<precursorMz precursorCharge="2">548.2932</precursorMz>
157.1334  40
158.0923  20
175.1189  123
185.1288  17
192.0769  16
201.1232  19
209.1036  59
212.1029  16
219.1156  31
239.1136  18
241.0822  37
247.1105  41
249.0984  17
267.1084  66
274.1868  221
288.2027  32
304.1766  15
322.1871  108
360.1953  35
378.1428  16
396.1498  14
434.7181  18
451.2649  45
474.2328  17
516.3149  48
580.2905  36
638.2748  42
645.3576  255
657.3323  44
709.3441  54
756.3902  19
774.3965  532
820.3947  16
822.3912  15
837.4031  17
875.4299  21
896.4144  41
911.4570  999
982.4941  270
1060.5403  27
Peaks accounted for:
y7 911.4570
y6 774.3965
y8 982.4941
y5 645.3576
y2 274.1868
y1 175.1189
b3 322.1871
int. HE 267.1084
int. AH 209.1036
y4 516.3149
a2 157.1334
y1-NH3 158.0923
y6-H2O 756.3902
int. HE-CO 239.1136
b2 185.1288
int. HE-H2O 249.0984
int. HEE-H2O 378.1428
b3-H2O 304.1766
b7 822.3912
int. HEE 396.1498
Peptide call: LAHEELEVR
Reliability: very high
Alternatives: n/a
Mods: none | Molecular formula: C47H78N14O16 | Monoisotopic mass: 1094.5720 Da | Explained intensity: 83% | Bonds covered: 7 of 8 | Species: Homo sapiens | Observed mass: 1094.572 Da | Residues whose order the peaks leave open: L6-E7

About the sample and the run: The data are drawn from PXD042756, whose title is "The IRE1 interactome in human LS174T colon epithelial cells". The sample under study is from Homo sapiens. Conditions of this sample: strain: LS174T; material: colon epithelial cell line. Proteins were digested with trypsin. Data acquired on Q Exactive. Note that fragments of known charge are reported as if singly charged.